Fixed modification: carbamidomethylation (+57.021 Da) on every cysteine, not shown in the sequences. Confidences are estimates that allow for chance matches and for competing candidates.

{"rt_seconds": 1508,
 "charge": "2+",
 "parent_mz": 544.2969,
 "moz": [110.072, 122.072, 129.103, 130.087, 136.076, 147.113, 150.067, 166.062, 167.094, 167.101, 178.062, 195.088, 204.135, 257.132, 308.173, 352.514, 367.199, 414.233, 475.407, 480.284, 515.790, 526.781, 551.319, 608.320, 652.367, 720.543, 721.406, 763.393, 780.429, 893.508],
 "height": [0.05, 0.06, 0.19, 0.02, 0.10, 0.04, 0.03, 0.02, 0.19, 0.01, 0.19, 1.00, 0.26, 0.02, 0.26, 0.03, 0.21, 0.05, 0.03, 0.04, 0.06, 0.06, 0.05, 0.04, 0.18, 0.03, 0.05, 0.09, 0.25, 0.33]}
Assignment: GHIQTALYGK
Posterior probability: 99%
Modifications: none
Formula: C49H78N14O14
Monoisotopic mass: 1086.5822 Da
Precursor error: -2.7 ppm
Share of listed intensity explained: 87%
Backbone bonds with an ion: 9 of 9
Taxon: Homo sapiens
Peak identities: 110.072 [Imm-H], 129.103 [y1-H2O], 130.087 [y1-NH3], 136.076 [Imm-Y], 147.113 [y1], 167.094 [a2], 195.088 [b2], 204.135 [y2], 308.173 [b3], 367.199 [y3], 414.233 [IQTA internal], 480.284 [y4], 515.790 [y9^2+], 551.319 [y5], 608.320 [b6], 652.367 [y6], 721.406 [b7], 763.393 [y7-NH3], 780.429 [y7], 893.508 [y8]

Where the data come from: Biological source: Homo sapiens. The peptide ions were fragmented by HCD.